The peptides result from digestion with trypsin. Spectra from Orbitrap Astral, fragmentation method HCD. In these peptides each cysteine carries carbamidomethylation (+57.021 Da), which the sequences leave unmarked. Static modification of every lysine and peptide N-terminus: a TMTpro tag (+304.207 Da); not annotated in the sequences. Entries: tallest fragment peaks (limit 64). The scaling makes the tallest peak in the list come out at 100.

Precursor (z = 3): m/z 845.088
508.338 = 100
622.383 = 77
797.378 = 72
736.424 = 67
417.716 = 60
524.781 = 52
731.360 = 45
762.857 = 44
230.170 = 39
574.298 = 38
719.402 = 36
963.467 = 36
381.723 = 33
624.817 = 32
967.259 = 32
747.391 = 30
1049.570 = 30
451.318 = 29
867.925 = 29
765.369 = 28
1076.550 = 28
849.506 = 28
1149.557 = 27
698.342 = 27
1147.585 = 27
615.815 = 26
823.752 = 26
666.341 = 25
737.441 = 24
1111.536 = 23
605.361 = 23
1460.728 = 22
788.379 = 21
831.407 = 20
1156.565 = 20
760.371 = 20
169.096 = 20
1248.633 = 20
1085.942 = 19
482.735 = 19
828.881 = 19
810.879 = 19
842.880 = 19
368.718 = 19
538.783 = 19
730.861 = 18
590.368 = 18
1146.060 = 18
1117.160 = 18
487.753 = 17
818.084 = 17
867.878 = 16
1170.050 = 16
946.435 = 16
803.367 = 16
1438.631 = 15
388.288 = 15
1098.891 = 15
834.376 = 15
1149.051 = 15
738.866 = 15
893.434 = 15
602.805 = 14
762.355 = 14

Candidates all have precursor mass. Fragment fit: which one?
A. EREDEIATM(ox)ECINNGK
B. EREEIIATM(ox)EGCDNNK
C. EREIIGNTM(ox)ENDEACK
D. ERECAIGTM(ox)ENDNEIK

Option: A; peptide: EREDEIATM(ox)ECINNGK.

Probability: 99%
Annotated peaks:
368.718 y4++
417.716 b4++
451.318 y1+
508.338 y2+
538.783 b6++
574.298 b7++
605.361 y3-NH3+
615.815 b8-H2O++
622.383 y3+
624.817 b8++
698.342 b9++
719.402 b3+
736.424 y4+
762.857 b10++
823.752 parent-CH4SO+++
842.880 b11++
849.506 y5+
946.435 b5-NH3+
963.467 b5+
1076.550 b6+
1147.585 b7+
1248.633 b8+